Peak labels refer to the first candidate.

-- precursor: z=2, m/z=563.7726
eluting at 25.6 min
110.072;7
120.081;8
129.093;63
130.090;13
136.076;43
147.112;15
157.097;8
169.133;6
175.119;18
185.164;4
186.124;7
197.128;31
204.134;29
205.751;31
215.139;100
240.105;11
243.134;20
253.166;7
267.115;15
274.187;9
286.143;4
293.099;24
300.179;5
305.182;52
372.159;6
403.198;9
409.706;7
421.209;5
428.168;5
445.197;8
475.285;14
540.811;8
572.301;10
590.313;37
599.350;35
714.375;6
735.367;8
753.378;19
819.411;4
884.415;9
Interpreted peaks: 147.112: y1; 204.134: y2; 305.182: y3; 475.285: y5; 590.313: y6; 753.378: y7; 884.415: y8; 243.134: b2; 186.124: y2-H2O; 572.301: y6-H2O; 735.367: y7-H2O; 215.139: a2; 136.076: Imm-Y
Ranking:
- EIMYDGITGK	0.90
PTMs: none; Precursor mass error: -6.2 ppm; Measured neutral mass: 1125.531 Da; Residues the ladder does not order: E1-I2, G6-I7

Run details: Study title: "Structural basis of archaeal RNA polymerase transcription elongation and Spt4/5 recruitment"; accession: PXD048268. Source species: Pyrococcus furiosus. Structure-function study of archaeal RNA polymerase and Spt4/5 in Pyrococcus furiosus. Affinity purification-mass spectrometry compared His-tagged RNA polymerase (rpoD-tagged strain) pulldowns with a His-tag-only control strain to identify interacting proteins, four replicates each. The sample: material: His-tag affinity eluate from cell lysate; genotype: His-tagged rpoD (RNA polymerase subunit D); treatment: pulldown bait: His-tagged RNA polymerase; time: 12 hours growth; medium: half-strength SME with yeast extract, peptone, pyruvate; setting: 95 °C, anaerobic. Peptides were generated by digestion with trypsin. Instrument of acquisition: Q Exactive HF.